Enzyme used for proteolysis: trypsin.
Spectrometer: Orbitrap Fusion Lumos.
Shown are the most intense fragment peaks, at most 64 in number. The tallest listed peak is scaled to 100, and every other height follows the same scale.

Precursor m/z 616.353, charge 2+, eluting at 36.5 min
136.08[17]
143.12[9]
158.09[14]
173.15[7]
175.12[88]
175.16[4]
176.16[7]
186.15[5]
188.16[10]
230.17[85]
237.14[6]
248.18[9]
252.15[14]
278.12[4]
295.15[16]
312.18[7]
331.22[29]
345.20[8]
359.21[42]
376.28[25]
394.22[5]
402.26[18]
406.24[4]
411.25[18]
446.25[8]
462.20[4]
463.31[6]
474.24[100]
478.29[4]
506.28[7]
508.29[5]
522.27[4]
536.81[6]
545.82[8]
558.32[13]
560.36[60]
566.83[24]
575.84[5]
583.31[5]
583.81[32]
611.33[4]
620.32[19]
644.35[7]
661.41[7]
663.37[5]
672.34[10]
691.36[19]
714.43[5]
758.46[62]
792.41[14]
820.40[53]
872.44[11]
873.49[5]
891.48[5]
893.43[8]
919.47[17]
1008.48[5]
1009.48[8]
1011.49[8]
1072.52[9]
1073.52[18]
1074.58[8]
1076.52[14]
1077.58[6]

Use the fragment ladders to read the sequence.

The precursor at m/z 616.353, charge 2+, has a neutral mass of 1230.691 Da.

The y ladder begins at 19.018 (water plus a proton) and is read from the C-terminus:
y1 376.28: +357.26 = K(+229.16)
y2 463.31: +87.03 = S
y3 560.36: +97.05 = P
y4 661.41: +101.05 = T
y5 758.46: +97.05 = P
y6 873.49: +115.03 = D
MH+ exceeds the last y ion by 358.21, corresponding to E with the terminal +229.16

b series read N-terminus first; origin at a proton (1.007):
b1 359.21: +358.20 = E with the terminal +229.16
b2 474.24: +115.03 = D
b4 672.34: +198.10 = possibly P + T (order not shown)
What is left from the last b ion to MH+ less water: 541.35 = an unassigned stretch

Sequence matched: [TMT6plex]-EDPTPSK[TMT6plex] (theoretical mass 1230.686 Da).

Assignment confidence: 0.99
Assignments:
474.24: b2
230.17: tag ion
758.46: y5
560.36: y3
359.21: b1
331.22: a1
376.28: y1
672.34: b4
446.25: a2
644.35: a4
661.41: y4
463.31: y2
873.49: y6